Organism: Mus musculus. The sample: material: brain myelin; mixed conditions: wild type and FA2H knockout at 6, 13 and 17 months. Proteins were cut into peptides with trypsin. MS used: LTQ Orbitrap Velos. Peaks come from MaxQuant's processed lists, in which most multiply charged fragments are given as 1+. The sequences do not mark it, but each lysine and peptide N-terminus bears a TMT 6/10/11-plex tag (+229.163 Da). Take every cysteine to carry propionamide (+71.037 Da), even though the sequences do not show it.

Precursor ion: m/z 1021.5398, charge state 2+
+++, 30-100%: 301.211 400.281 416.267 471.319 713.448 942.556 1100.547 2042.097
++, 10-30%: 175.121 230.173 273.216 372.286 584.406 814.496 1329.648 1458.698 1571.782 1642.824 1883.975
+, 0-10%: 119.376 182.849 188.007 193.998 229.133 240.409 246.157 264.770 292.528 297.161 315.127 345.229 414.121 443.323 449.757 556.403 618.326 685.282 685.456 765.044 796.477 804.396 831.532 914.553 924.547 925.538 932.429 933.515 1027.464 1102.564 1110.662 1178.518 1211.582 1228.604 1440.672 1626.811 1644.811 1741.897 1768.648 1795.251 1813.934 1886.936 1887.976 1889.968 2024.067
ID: AVAIETQPAQGESDAVAR
Reliability: near certain, 99%
Modifications: only the fixed ones
Elemental formula: C83[13C]4H145N24[15N]O31
Monoisotopic mass: 2041.0643 Da
Precursor mass error: +0.4 ppm
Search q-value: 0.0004
From protein: Microtubule-associated protein 6 (Map6, Q7TSJ2)
Protein positions: 60-77
Order not shown by the fragments: P8-Q10, G11-E12, S13-D14
Matched peaks:
175.12,y1
229.13,y2-NH3
230.17,intact tag
246.16,y2
273.22,a1
297.16,int QPA
301.21,b1
345.23,y3
372.29,a2
400.28,b2
416.27,y4
443.32,a3
471.32,b3
584.41,b4
618.33,y6
685.46,a5
713.45,b5
804.40,y8
814.50,b6
924.55,b7-H2O
925.54,b7-NH3
942.56,b7
1100.55,y11
1211.58,y12-NH3
1228.60,y12
1329.65,y13
1458.70,y14
1571.78,y15
1642.82,y16
1741.90,y17
2042.10,prec